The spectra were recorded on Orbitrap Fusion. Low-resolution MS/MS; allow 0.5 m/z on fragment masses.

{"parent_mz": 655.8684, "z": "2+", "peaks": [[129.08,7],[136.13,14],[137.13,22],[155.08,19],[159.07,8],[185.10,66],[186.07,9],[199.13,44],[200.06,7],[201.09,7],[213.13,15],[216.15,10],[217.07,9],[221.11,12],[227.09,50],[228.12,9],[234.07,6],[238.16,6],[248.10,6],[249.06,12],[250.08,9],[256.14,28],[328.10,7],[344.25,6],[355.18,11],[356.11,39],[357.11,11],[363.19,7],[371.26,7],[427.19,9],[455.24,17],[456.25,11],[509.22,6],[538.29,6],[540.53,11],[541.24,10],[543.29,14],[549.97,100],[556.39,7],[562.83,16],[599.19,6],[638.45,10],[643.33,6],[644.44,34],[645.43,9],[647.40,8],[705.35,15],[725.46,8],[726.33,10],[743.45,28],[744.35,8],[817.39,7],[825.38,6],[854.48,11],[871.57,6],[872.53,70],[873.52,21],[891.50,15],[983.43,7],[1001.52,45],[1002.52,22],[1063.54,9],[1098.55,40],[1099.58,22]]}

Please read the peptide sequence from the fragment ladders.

Neutral mass 1309.722 Da (precursor m/z 655.8684, 2+).

The y series goes from the C-terminus, and its starting value is water plus a proton (19.018):
y ion 155.08: +136.06 = residues left unassigned
y ion 256.14: +101.06 = T
y ion 355.18: +99.04 = V
y ion 456.25: +101.07 = T
y ion 543.29: +87.04 = S
y ion 644.44: +101.15 = T
y ion 743.45: +99.01 = V
y ion 872.53: +129.08 = E
y ion 1001.52: +128.99 = E
y ion 1098.55: +97.03 = P
From the last y ion to the intact peptide (MH+): 212.18 = a gap (could be D + P, or L/I + V, in either order)

From these steps alone: [212.18]PEEVTSTVT[136.06].

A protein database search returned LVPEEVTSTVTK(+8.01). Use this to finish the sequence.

Gap 212.18 -> LV (212.152)
Gap 136.06 -> K(+8.01) (136.109)
Its calculated mass is 1309.722 Da, and the precursor gives 1309.722.

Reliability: confident, 99%
Fragment ions:
137.13  y1-H2O
155.08  y1
185.10  a2
213.13  b2
238.16  y2-H2O
256.14  y2
355.18  y3
363.19  y7-H2O++
456.25  y4
543.29  y5
549.97  y10++
644.44  y6
645.43  y6 iso1
725.46  y7-H2O
743.45  y7
744.35  y7 iso1
854.48  y8-H2O
872.53  y8
873.52  y8 iso1
983.43  y9-H2O
1001.52  y9
1002.52  y9 iso1
1098.55  y10
1099.58  y10 iso1